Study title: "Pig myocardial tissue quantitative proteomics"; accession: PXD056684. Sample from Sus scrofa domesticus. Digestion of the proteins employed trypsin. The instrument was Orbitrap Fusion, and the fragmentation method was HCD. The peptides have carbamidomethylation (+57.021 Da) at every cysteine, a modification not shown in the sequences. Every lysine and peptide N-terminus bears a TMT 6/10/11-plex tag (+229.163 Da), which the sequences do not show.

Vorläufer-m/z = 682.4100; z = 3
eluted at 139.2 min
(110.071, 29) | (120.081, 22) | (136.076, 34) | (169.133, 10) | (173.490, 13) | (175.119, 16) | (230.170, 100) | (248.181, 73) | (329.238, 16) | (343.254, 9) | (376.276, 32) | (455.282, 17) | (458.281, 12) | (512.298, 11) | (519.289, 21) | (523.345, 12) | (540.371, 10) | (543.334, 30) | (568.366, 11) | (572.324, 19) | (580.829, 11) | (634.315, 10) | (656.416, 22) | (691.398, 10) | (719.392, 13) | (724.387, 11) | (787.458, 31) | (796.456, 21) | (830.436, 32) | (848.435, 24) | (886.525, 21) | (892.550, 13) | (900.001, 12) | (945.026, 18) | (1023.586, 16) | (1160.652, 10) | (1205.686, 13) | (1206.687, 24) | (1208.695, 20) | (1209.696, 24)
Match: VVDLMVHMASKK (almost certain)
PTMs: only the fixed ones
Formula: C83[13C]12H164N19[15N]3O22S2
Theoretical neutral mass: 2044.2146 Da
Precursor error: -3.1 ppm
Explained intensity: 36%
Cleavages seen: 7 of 11
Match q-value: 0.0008
Species: Sus scrofa
Order not fixed by the main ion series: V2-D3, M8-K11
Ion assignments: 230.170 tag ion, 376.276 y1, 787.458 b5, 543.334 b3, 110.071 imm(H), 656.416 b4, 886.525 b6, 329.238 b1, 1023.586 b7, 512.298 b7(2+)
Further peaks fit a co-eluting peptide: IDNFEYSDPVDGSISR, 3+, precursor 681.67. Ions: 175.119 y1, 458.281 b2, 519.289 y5, 572.324 b3, 634.315 y6, 719.392 b4, 830.436 y8, 848.435 b5